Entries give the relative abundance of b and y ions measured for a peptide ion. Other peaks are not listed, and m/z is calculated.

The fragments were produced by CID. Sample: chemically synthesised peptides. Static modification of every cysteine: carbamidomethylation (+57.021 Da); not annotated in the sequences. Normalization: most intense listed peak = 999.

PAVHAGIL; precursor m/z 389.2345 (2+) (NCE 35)
132.102|140[y1] 169.097|70[b2] 245.186|88[y2] 267.145|263[b6²⁺] 302.207|35[y3]
323.687|999[b7²⁺] 373.245|123[y4] 405.224|175[b4] 476.262|105[b5] 510.303|35[y5]
533.283|386[b6] 609.372|175[y6] 646.367|579[b7] 680.409|105[y7]

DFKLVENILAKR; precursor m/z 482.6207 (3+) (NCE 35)
175.119|125[y1] 244.171|125[y4²⁺] 263.103|62[b2] 300.713|62[y5²⁺] 303.214|62[y2]
357.735|250[y6²⁺] 374.251|468[y3] 391.198|62[b3] 422.256|125[y7²⁺] 423.721|62[b7²⁺]
471.790|343[y8²⁺] 487.335|437[y4] 504.282|94[b4] 528.332|905[y9²⁺] 592.380|999[y10²⁺]
600.419|62[y5] 603.350|62[b5] 714.462|94[y6] 732.393|94[b6] 843.505|62[y7]
846.436|187[b7] 942.573|31[y8] 959.520|94[b8]

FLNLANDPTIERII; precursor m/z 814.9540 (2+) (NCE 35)
261.160|20[b2] 375.203|230[b3] 401.287|170[y3] 488.287|110[b4] 530.330|490[y4]
535.796|40[y9²⁺] 559.324|220[b5] 627.856|70[y11²⁺] 643.414|130[y5] 673.367|210[b6]
684.878|450[y12²⁺] 692.865|509[b12²⁺] 741.420|220[y13²⁺] 744.461|70[y6] 749.407|929[b13²⁺]
788.394|470[b7] 841.514|999[y7] 956.541|410[y8] 986.494|50[b9] 1070.584|809[y9]
1099.578|270[b10] 1141.621|629[y10] 1228.621|120[b11] 1254.705|130[y11] 1368.748|60[y12]
1384.722|40[b12]

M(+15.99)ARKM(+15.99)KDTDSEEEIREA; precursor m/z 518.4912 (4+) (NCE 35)
244.645|30[y4²⁺] 309.166|20[y5²⁺] 325.659|20[b5²⁺] 370.507|70[b9³⁺] 373.688|60[y6²⁺]
375.199|300[y3] 399.518|30[b10³⁺] 438.209|20[y7²⁺] 442.532|509[b11³⁺] 447.220|20[b7²⁺]
481.725|30[y8²⁺] 485.547|999[b12³⁺] 488.283|480[y4] 497.744|90[b8²⁺] 503.276|20[b4]
528.561|430[b13³⁺] 555.258|130[b9²⁺] 566.261|190[y14³⁺] 589.762|30[y10²⁺] 598.774|80[b10²⁺]
617.325|460[y5] 618.295|280[y15³⁺] 661.303|250[b16³⁺] 663.295|539[b11²⁺] 727.816|360[b12²⁺]
746.368|210[y6] 792.337|240[b13²⁺]

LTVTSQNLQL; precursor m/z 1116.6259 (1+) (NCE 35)
487.287|20[y4] 502.287|30[b5] 615.346|140[y5] 630.346|80[b6] 702.378|210[y6]
744.389|160[b7] 803.426|270[y7] 857.473|919[b8] 902.494|250[y8] 985.531|999[b9]
1003.542|170[y9]

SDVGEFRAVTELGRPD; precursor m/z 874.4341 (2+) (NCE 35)
359.156|10[b4] 387.199|20[y3] 444.220|50[y4] 557.304|370[y5] 630.838|649[y11²⁺]
635.267|10[b6] 652.828|30[b12²⁺] 681.338|20[b13²⁺] 686.347|80[y6] 695.360|30[y12²⁺]
723.870|50[y13²⁺] 759.389|999[b14²⁺] 773.405|120[y14²⁺] 787.394|200[y7] 791.368|100[b7]
807.915|340[b15²⁺] 862.405|70[b8] 886.463|80[y8] 957.500|200[y9] 961.474|90[b9]
1062.521|70[b10] 1113.601|20[y10] 1191.564|320[b11] 1260.670|10[y11] 1304.648|100[b12]
1361.670|50[b13]

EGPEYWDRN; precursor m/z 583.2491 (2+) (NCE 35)
187.071|10[b2] 284.124|30[b3] 289.162|140[y2] 377.169|30[y5²⁺] 404.189|450[y3]
413.167|50[b4] 490.217|490[y7²⁺] 517.222|210[b8²⁺] 518.728|120[y8²⁺] 576.230|60[b5]
590.268|759[y4] 753.331|999[y5] 762.309|70[b6] 877.336|30[b7] 882.374|20[y6]
979.427|20[y7] 1033.437|60[b8] 1036.448|10[y8]

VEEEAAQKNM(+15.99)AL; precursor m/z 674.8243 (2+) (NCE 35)
203.139|40[y2] 229.118|110[b2] 350.174|70[y3] 358.161|80[b3] 396.208|10[y7²⁺]
464.217|170[y4] 487.203|170[b4] 496.247|20[y9²⁺] 500.241|120[b9²⁺] 558.241|190[b5]
560.769|240[y10²⁺] 573.758|999[b10²⁺] 592.312|849[y5] 609.277|699[b11²⁺] 625.290|80[y11²⁺]
629.278|400[b6] 720.371|470[y6] 757.336|490[b7] 791.408|480[y7] 862.445|240[y8]
885.431|170[b8] 991.488|120[y9] 999.474|90[b9] 1120.530|80[y10] 1146.510|100[b10]
1217.547|10[b11]

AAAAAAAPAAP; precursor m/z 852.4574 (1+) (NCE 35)
355.198|40[y4] 356.193|40[b5] 426.235|110[y5] 427.230|90[b6] 497.272|20[y6]
498.267|160[b7] 568.309|20[y7] 595.320|170[b8] 666.357|999[b9] 737.394|20[b10]

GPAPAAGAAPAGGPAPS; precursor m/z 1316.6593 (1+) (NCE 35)
394.208|20[b5] 465.246|30[b6] 485.235|20[y6] 522.267|60[b7] 593.304|50[b8]
653.325|999[y8] 664.341|180[b9] 724.362|320[y9] 761.394|40[b10] 795.400|40[y10]
832.431|170[b11] 852.421|110[y11] 889.453|280[b12] 923.458|100[y12] 946.474|260[b13]
1043.527|50[b14] 1091.548|579[y14] 1114.564|599[b15] 1162.585|110[y15] 1211.617|80[b16]
1259.638|10[y16]